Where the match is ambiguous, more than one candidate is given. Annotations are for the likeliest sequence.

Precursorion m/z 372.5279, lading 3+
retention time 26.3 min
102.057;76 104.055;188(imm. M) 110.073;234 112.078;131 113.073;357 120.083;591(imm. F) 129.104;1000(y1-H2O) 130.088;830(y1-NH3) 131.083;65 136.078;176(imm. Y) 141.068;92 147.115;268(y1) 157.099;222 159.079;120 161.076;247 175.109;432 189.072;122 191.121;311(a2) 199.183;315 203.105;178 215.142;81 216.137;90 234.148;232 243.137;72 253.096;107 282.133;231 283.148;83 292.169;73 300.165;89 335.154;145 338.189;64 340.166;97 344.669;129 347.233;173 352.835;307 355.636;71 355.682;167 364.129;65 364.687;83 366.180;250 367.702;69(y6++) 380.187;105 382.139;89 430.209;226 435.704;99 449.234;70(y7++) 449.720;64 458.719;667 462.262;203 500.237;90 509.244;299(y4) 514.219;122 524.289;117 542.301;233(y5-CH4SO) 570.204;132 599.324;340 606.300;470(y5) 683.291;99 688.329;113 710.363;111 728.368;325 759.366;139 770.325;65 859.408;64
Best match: AFYKPNM[Oxidation]TK
ID confidence: very high
Runners-up: none
Chemical formula: C51H78N12O14S; Monoisotopic mass: 1114.5481 Da; Mass error: +12.3 ppm; Matched intensity: 35%; Precursor neutral mass: 1114.562 Da; Order taken from the database: A1-F2, N6-T8
Apparently also in the isolation window: TTGMEHDLSK, 3+, precursor 373.52. Ions: b2 203.105, y2 234.148, y3 347.233, y4 462.262, y5 599.324, y6 728.368, y7 859.408

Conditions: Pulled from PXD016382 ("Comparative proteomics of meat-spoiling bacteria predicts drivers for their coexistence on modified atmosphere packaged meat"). Experimental condition: material: bacterial cells; medium: meat simulation medium; time: exponential growth phase. Proteolysis: trypsin. MS2 spectra: HCD, acquired on Q Exactive HF-X.